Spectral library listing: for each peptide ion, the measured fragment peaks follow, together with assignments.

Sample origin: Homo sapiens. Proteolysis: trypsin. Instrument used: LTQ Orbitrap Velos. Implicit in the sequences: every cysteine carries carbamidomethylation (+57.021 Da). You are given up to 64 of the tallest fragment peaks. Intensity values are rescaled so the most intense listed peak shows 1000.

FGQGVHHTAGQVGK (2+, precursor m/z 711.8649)
> 100.08,71
> 101.07,283 [imm(Q)]
> 110.07,310 [imm(H)]
> 120.08,417 [imm(F)]
> 127.09,116
> 128.07,217
> 129.10,490 [y1-H2O]
> 130.09,201 [y1-NH3]
> 143.08,78
> 145.10,219 [internal TA-CO]
> 147.11,214 [y1]
> 155.08,81 [internal TA-H2O]
> 171.08,172
> 173.09,68 [internal TA]
> 186.09,176 [internal GQ]
> 186.12,177 [y2-H2O]
> 197.10,85
> 204.13,674 [y2]
> 205.10,117 [b2]
> 222.12,77
> 226.12,106
> 239.11,69 [internal HT]
> 275.12,152 [internal HH]
> 285.16,91 [internal QGV]
> 300.12,120
> 303.20,253 [y3]
> 333.15,67 [b3]
> 390.18,73 [b4]
> 396.19,113
> 436.18,95
> 444.21,150
> 453.21,66
> 462.22,230
> 468.23,71 [b9^2]
> 488.28,91 [y5]
> 489.24,247 [b5]
> 496.74,92 [b10^2]
> 505.25,144
> 540.78,166
> 546.77,72
> 550.26,76
> 556.30,68
> 559.32,86 [y6]
> 560.76,124 [b11^2]
> 561.31,144
> 561.81,73
> 563.29,189
> 563.79,208
> 572.30,1000
> 590.27,70
> 594.29,85
> 598.31,124 [a6]
> 626.30,165 [b6]
> 660.37,121 [y7]
> 720.33,102
> 735.37,91 [a7]
> 763.36,121 [b7]
> 788.38,102
> 797.42,152 [y8]
> 864.41,96 [b8]
> 934.49,137 [y9]
> 935.46,94 [b9]
> 992.47,94 [b10]
> 1120.52,158 [b11]
Reliability: 0.99